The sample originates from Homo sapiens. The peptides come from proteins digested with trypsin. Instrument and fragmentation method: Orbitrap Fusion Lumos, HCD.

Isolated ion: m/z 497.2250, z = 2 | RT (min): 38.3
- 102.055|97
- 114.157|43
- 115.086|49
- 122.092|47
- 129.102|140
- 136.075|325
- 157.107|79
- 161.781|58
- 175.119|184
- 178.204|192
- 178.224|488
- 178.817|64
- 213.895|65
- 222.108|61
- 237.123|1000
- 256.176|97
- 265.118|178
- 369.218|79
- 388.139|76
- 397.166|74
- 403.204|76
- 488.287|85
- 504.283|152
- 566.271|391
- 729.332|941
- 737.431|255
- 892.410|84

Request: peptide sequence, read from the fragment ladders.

With m/z 497.2250 and charge 2+, the precursor has a neutral mass of 992.435 Da.

Beginning at water plus a proton (19.018), read the y ions from the C-terminus:
y1 175.119: +156.101 = R
y3 403.204: +228.085 = a gap that could be M + P, or N + N
y4 566.271: +163.067 = Y
y5 729.332: +163.061 = Y
y6 892.410: +163.078 = Y
The whole peptide (MH+) lies 101.03 above the last y ion, matching T

What the steps support is TYYY(228.085 Da)R; they leave the rest open.

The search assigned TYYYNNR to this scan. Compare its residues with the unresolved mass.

Gap 228.085 -> NN (228.086)
The whole peptide comes to 992.435 Da, against 992.435 measured.

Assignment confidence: very strong, 99%
Marked peaks:
136.08: imm. Y
157.11: y_1-18
175.12: y_1
237.12: a_2
265.12: b_2
403.20: y_3
566.27: y_4
729.33: y_5
892.41: y_6